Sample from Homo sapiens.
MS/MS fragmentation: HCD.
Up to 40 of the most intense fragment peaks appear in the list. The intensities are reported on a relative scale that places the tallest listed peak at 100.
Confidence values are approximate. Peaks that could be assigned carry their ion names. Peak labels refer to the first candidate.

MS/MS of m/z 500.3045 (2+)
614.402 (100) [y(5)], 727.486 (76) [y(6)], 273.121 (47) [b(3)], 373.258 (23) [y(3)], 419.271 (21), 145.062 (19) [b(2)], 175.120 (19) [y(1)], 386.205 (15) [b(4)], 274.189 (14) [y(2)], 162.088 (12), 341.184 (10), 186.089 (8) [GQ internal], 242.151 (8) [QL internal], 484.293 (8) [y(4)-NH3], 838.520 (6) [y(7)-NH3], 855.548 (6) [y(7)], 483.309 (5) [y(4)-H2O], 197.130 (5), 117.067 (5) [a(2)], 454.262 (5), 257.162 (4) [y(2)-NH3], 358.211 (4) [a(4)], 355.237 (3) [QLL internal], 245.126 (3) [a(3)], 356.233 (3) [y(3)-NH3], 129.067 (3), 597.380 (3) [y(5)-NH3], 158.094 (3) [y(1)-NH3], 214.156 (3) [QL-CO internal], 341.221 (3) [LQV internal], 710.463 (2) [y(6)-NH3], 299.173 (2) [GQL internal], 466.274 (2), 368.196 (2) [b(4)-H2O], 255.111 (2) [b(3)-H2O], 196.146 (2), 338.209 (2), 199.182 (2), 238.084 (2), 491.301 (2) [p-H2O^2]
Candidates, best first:
1. SGQLLQVVR	99%
Modified residues: none
Formula: C43H78N14O13
Precursor error: +7.2 ppm
Intensity explained: 86%
Bond coverage: 6 of 8
Observed mass: 998.594 Da